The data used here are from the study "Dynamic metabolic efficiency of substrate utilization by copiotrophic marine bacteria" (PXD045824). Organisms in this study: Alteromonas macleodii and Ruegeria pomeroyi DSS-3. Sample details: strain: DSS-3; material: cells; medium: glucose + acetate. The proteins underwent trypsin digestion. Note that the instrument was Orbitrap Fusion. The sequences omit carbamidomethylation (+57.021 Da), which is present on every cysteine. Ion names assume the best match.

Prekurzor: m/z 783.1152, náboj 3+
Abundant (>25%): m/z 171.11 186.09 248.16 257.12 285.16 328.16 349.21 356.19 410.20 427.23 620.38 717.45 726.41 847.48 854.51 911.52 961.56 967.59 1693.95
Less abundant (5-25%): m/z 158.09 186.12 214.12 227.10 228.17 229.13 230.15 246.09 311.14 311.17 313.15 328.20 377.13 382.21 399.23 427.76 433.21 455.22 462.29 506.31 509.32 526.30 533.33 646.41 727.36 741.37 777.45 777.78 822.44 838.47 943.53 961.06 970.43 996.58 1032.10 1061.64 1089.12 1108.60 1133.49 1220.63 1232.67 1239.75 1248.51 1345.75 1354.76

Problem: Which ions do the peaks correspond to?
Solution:
| m/z | ion |
|---|---|
| 248.16 | y2 +TK |
| 349.21 | y3 +T |
| 462.29 | y4 +L |
| 533.33 | y5 +A |
| 646.41 | y6 +L |
| 717.45 | y7 +A |
| 854.51 | y8 +H |
| 427.76 | y8++ |
| 967.59 | y9 +L |
| 1239.75 | y12 +SGK |
| 620.38 | y12++ |
| 1354.76 | y13 +D |
| 1693.95 | y16 +PEI |
| 847.48 | y16++ |
| 911.52 | y17++ +K |
| 961.06 | y18++ +V |
| 996.58 | y19++ +A |
| 1032.10 | y20++ +A |
| 1089.12 | y21++ +N |
| 726.41 | y21+++ |
| 171.11 | b2 +AV |
| 285.16 | b3 +N |
| 356.19 | b4 +A |
| 427.23 | b5 +A |
| 526.30 | b6 +V |
| 1108.60 | b11 |
| 943.53 | b19++ |
| 230.15 | y2-H2O |
| 838.47 | y16-H2O++ |
| 410.20 | b5-NH3 |
| 328.20 | a4 |
| 399.23 | a5 |
| 158.09 | internal NA-CO |
| 186.09 | internal NA |
| 186.12 | internal GK |
| 214.12 | internal VN |
| 227.10 | internal PE |
| 228.17 | internal VK |
| 257.12 | internal NAA |
| 455.22 | internal PEID |
| 961.56 | y18++ isotope |

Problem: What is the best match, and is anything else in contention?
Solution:
- AVNAAVKPEIDSGKLHALALTTK, very high